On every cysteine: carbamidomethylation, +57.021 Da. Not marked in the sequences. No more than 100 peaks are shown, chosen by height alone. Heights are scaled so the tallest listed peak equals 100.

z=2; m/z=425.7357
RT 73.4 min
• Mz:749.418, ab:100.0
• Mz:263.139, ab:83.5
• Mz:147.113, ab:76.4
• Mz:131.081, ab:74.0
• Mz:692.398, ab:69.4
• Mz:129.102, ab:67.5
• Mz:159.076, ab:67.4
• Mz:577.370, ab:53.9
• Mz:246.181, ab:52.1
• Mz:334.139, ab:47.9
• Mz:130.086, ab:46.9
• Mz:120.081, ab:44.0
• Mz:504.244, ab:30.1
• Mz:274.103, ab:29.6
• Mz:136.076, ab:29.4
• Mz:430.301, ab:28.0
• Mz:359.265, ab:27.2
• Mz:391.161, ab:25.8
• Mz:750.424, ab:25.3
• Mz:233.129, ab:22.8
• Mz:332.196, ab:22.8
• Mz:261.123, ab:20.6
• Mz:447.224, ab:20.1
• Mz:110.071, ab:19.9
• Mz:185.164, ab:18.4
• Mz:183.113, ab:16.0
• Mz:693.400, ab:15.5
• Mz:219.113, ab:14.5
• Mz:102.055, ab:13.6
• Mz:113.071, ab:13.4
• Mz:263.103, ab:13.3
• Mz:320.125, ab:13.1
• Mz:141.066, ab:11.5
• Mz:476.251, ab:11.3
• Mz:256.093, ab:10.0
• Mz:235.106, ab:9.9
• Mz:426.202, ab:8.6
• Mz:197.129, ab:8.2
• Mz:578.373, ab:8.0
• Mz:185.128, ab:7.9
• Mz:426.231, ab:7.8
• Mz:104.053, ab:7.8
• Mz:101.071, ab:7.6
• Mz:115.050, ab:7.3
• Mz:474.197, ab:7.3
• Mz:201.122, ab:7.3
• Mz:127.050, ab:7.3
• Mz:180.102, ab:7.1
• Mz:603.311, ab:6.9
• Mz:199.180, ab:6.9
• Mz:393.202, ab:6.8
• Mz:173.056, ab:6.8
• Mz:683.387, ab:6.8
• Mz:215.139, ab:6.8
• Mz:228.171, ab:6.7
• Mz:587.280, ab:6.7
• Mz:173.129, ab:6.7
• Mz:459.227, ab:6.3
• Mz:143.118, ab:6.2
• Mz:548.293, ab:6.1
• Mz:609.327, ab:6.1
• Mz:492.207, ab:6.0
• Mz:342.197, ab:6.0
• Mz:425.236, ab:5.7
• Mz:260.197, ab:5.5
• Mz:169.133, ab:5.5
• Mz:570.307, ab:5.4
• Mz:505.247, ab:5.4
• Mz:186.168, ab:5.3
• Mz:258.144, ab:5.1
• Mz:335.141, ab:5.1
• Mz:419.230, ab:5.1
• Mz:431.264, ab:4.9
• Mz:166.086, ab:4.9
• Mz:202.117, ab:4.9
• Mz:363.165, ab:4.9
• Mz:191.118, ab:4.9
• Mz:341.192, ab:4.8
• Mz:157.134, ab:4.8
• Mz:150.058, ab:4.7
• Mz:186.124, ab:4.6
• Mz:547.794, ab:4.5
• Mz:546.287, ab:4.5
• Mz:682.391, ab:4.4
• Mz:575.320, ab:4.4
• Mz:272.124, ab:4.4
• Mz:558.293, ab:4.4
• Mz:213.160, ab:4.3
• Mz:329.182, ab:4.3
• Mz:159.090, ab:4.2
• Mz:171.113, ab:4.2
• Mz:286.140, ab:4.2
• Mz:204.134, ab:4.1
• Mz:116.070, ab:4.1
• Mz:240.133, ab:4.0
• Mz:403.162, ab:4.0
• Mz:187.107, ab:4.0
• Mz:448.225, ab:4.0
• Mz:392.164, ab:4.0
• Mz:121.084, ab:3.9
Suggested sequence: TGDFALVK 99%
Precursor error: -3.3 ppm
Bonds covered: 7 of 7
Source protein: Succinyl-CoA:3-ketoacid coenzyme A transferase 1, mitochondrial (OXCT1, P55809)
Protein positions: 204-211
Residues whose order the peaks leave open: none
What each peak is: y1 = 147.113; y2 = 246.181; y3 = 359.265; y4 = 430.301; y5 = 577.370; y6 = 692.398; y7 = 749.418; b2 = 159.076; b3 = 274.103; b5 = 492.207; y1-18 = 129.102; y1-17 = 130.086; y2-18 = 228.171; b2-18 = 141.066; b3-18 = 256.093; b4-18 = 403.162; b5-18 = 474.197; b6-18 = 587.280; a2 = 131.081; int AL-28 = 157.134; int GD = 173.056; int AL = 185.128; int LV-28 = 185.164; int FA-28 = 191.118; int LV = 213.160; int FA = 219.113; int DF-28 = 235.106; int DF = 263.103; int GDF = 320.125; int FAL = 332.196; int DFA = 334.139; int GDFA = 391.161; int FALV = 431.264; int DFAL = 447.224; imm F = 120.081; imm F isotope = 121.084; int LV-28 isotope = 186.168; int DFA isotope = 335.141; int GDFA isotope = 392.164; int DFAL isotope = 448.225; y5 isotope = 578.373; y6 isotope = 693.400; y7 isotope = 750.424

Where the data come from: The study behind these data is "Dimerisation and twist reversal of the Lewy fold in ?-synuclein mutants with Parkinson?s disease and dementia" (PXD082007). Sample organism: Homo sapiens. The sample: material: brain; extract: sarkosyl-insoluble fraction; method: label-free LC-MS/MS, Q Exactive Plus. Peptides were produced with trypsin as the protease. Spectra were acquired by HCD fragmentation.